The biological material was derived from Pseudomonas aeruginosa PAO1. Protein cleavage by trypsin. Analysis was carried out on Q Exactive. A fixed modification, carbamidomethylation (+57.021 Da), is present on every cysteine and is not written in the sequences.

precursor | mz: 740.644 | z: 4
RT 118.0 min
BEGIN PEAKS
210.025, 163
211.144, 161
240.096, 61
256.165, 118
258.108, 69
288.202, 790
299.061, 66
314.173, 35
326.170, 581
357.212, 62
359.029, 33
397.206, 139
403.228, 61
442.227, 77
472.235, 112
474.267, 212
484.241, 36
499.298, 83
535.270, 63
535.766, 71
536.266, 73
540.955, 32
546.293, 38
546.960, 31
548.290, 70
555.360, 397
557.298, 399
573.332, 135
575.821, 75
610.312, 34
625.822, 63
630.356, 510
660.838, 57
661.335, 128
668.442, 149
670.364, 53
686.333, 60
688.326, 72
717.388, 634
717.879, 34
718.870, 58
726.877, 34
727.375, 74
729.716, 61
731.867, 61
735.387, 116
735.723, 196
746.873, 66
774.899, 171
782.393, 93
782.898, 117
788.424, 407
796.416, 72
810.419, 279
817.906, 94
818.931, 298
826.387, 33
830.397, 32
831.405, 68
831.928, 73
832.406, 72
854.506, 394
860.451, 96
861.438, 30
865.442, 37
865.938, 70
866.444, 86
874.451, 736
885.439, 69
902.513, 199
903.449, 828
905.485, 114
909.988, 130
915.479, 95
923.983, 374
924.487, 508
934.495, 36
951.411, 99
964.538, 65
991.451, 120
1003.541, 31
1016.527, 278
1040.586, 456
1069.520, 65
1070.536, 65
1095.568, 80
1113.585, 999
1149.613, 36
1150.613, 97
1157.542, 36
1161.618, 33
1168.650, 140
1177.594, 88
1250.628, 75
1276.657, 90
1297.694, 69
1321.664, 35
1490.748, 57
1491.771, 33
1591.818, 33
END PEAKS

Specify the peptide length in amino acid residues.
A total of 29 residues.

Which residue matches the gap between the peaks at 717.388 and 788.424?
Delta = 71.036; match: alanine (A) (residue mass 71.037).

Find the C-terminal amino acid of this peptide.
Arginine, i.e. R.

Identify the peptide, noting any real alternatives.
IAATDVDKEGLHALNAQVPLDASGVADLR
Chance of being right: 0.99

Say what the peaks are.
[(288.202, "y2"), (403.228, "y3"), (474.267, "y4"), (573.332, "y5"), (630.356, "y6"), (717.388, "y7"), (788.424, "y8"), (903.449, "y9"), (1016.527, "y10"), (256.165, "b3"), (357.212, "b4"), (472.235, "b5"), (686.333, "b7"), (1113.585, "b11"), (557.298, "b11++"), (1250.628, "b12"), (625.822, "b12++"), (1321.664, "b13"), (661.335, "b13++"), (717.879, "b14++"), (774.899, "b15++"), (810.419, "b16++"), (874.451, "b17++"), (923.983, "b18++"), (796.416, "b24+++"), (885.439, "y9-H2O"), (1095.568, "b11-H2O"), (548.290, "b11-H2O++"), (865.442, "b17-H2O++"), (865.938, "b17-NH3++"), (915.479, "b18-NH3++"), (211.144, "internal PL"), (326.170, "internal PLD"), (397.206, "internal PLDA"), (484.241, "internal PLDAS"), (866.444, "b17-NH3++ 13C"), (924.487, "b18++ 13C")]

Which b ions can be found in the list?
b3, b4, b5, b7, b11, b12, b13, b14, b15, b16, b17, b18 and b24.

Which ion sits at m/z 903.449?
Peak at m/z 903.449, assigned y9: the last 9 residues (DASGVADLR), charge 1+.